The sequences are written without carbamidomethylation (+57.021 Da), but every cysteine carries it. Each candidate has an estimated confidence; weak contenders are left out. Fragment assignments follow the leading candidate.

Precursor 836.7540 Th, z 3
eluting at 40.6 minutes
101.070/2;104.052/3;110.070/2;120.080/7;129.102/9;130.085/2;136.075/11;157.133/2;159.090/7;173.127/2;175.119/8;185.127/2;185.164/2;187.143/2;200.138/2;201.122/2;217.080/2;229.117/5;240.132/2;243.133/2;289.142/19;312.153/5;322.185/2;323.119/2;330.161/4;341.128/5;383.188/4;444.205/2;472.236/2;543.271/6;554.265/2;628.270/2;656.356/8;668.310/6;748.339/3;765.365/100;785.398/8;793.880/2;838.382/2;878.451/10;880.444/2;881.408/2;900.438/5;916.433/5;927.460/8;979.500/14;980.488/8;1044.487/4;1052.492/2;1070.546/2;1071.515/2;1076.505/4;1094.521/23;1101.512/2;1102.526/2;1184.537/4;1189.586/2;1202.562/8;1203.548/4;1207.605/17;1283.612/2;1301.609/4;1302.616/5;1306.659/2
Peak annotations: 175.119 [y1], 322.185 [y2], 554.265 [y4], 668.310 [y5], 765.365 [y6], 383.188 [y6++], 878.451 [y7], 979.500 [y8], 1094.521 [y9], 1207.605 [y10], 1306.659 [y11], 200.138 [b2], 444.205 [b4], 543.271 [b5], 656.356 [b6], 785.398 [b7], 916.433 [b8], 1044.487 [b9], 1101.512 [b10], 1202.562 [b11], 1301.609 [b12], 748.339 [y6-NH3], 1076.505 [y9-H2O], 1189.586 [y10-H2O], 312.153 [b3-NH3], 1184.537 [b11-H2O], 1283.612 [b12-H2O], 173.127 [TV-CO internal], 201.122 [TV internal], 217.080 [DT internal], 229.117 [LD internal], 243.133 [IE internal], 330.161 [LDT internal], 472.236 [KEDV internal], 101.070 [imm. Q], 104.052 [imm. M], 120.080 [imm. F], 1302.616 [b12 iso1]
First choice: AKEDVIEMQGTVLDTLPNTMFR (confidence 0.99)
Molecular formula: C108H178N28O36S2
Theoretical neutral mass: 2507.2400 Da
Share of listed intensity explained: 73%
Bond coverage: 18 of 21
Measured neutral mass: 2507.240 Da

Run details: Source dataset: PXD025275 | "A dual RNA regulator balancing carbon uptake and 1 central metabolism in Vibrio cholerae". Sample organism: Vibrio cholerae O1 biovar El Tor str. N16961. Sample details: material: cell lysate immunoprecipitate; genotype: wild type with empty vector control; treatment: anti-FLAG pull-down; medium: LB; time: mid-log phase. Digested with trypsin. Fragmentation: HCD; instrument: Q Exactive Plus.